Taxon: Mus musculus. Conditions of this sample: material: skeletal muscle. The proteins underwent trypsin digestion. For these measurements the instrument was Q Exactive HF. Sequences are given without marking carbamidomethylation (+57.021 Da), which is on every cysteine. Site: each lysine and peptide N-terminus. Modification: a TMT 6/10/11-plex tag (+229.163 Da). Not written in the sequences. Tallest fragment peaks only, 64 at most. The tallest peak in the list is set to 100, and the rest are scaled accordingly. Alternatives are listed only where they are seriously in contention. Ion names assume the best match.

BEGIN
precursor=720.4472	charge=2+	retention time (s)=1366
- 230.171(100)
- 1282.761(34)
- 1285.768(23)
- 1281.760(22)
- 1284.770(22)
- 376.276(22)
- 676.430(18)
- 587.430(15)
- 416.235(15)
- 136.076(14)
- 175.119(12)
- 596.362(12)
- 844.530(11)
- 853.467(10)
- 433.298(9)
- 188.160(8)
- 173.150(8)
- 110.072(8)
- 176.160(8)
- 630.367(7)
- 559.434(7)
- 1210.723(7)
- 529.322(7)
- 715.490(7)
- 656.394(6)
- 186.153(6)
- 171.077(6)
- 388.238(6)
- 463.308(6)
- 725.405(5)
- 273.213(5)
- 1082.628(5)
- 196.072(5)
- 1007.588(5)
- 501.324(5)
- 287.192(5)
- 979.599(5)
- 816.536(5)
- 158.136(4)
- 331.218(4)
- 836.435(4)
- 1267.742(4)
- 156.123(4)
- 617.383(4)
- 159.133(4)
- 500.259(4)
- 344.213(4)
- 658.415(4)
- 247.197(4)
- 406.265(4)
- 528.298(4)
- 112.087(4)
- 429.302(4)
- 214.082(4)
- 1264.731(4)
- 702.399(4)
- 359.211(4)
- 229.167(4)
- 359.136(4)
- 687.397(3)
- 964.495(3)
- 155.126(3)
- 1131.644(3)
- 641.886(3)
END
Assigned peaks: 136.076: Imm-Y; 230.171: tag ion; 376.276: y1; 433.298: y2; 559.434: a1; 587.430: b1; 596.362: y3; 715.490: b3; 725.405: y4; 816.536: a4; 836.435: y6-17; 844.530: b4; 853.467: y6; 979.599: a5; 1007.588: b5
Best candidate: KAGEYGK
Probability: 98%
PTMs: only the fixed ones
Molecular formula: C57[13C]12H113N12[15N]3O17
Theoretical neutral mass: 1438.8752 Da
Error: +3.2 ppm
Bond coverage: 5 of 6
Protein: Exosome complex component 10 (Exosc10, P56960)
Residues: 159-165